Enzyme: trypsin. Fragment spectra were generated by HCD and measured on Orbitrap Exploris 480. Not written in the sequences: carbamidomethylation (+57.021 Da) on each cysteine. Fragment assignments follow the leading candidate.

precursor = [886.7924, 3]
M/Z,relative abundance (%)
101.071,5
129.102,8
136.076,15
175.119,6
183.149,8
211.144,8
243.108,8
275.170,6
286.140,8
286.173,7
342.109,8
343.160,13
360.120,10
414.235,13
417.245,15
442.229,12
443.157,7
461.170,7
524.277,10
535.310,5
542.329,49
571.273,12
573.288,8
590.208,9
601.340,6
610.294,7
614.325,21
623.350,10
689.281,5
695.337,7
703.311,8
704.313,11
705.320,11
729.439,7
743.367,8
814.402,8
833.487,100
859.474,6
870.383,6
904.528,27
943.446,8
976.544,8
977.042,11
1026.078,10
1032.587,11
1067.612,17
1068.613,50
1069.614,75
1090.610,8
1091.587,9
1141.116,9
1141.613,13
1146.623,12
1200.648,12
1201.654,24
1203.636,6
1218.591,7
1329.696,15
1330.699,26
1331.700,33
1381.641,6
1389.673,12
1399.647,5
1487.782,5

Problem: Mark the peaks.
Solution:
175.12 y1
524.28 y4
623.35 y5
833.49 y7
417.25 y7++
904.53 y8
1032.59 y9
1146.62 y10
976.54 y16++
1026.08 y17++
1090.61 y18++
1141.12 y19++
1399.65 b11
360.12 b3-H2O
461.17 b4-H2O
590.21 b5-H2O
689.28 b6-H2O
1218.59 b10-H2O
610.29 b10-NH3++
1381.64 b11-H2O
101.07 Imm-Q
136.08 Imm-Y
977.04 y16++ isotope
1141.61 y19++ isotope

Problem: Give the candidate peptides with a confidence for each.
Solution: ETM(ox)TEVYRPLYLNQAPLVFTTR (confidence 99%)
Probably mixed in: ANFDAPIYNAAAVAAEEEAEPAAAER, charge 3, m/z 887.75; its peaks: y6 614.33, y7 743.37, y8 814.40, y9 943.45, b14 1389.67